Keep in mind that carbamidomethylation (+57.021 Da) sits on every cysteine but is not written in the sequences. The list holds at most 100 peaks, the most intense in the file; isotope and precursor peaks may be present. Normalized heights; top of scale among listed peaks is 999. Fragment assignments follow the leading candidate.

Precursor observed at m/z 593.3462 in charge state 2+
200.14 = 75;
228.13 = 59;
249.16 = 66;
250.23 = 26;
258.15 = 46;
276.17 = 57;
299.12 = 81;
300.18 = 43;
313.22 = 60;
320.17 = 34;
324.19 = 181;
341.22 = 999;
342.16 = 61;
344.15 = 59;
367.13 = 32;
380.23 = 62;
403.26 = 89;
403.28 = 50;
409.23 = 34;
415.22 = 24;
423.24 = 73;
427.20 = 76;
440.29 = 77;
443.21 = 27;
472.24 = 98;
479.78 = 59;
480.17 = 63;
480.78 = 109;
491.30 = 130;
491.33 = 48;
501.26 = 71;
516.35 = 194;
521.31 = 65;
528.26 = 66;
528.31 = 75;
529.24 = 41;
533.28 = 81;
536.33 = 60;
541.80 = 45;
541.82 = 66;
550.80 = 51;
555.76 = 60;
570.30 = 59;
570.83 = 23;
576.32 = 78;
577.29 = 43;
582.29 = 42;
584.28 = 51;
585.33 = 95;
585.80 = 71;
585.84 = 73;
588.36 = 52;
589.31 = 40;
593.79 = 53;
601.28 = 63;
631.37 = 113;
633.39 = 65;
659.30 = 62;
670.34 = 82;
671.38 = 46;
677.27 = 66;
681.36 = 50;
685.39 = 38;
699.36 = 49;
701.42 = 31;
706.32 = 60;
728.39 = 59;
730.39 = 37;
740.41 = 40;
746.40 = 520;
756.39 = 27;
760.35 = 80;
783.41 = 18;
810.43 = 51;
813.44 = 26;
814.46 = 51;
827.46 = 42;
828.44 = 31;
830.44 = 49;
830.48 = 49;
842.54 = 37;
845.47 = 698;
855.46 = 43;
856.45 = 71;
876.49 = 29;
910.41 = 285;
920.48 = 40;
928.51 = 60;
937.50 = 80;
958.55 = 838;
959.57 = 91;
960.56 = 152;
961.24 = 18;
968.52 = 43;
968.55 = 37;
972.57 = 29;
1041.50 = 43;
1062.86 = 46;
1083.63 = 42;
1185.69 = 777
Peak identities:
* 403.26 = y3 +KQK
* 516.35 = y4 +L
* 631.37 = y5 +D
* 746.40 = y6 +D
* 845.47 = y7 +V
* 423.24 = y7++
* 958.55 = y8 +L
* 479.78 = y8++
* 536.33 = y9++ +L
* 228.13 = b2 +NL
* 341.22 = b3 +L
* 440.29 = b4 +V
* 670.34 = b6 +DD
* 783.41 = b7 +L
* 258.15 = y2-NH3
* 728.39 = y6-H2O
* 827.46 = y7-H2O
* 828.44 = y7-NH3
* 324.19 = b3-NH3
* 200.14 = a2
* 313.22 = a3
* 1185.69 = parent
* 344.15 = DDL internal
* 443.21 = LVDD internal
* 472.24 = DDLK internal
Proposed sequence: NLLVDDLKQK, secure, 99%
Modifications: none | Calculated monoisotopic mass: 1184.6765 Da | Precursor error: +1.1 ppm | Intensity explained: 55% | Termini: one end was not made by the enzyme

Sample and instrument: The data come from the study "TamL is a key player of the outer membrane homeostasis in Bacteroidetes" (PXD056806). The sample was taken from Flavobacterium johnsoniae. The sample: medium: CYE medium. The peptides come from proteins digested with trypsin. The instrument used was timsTOF Pro.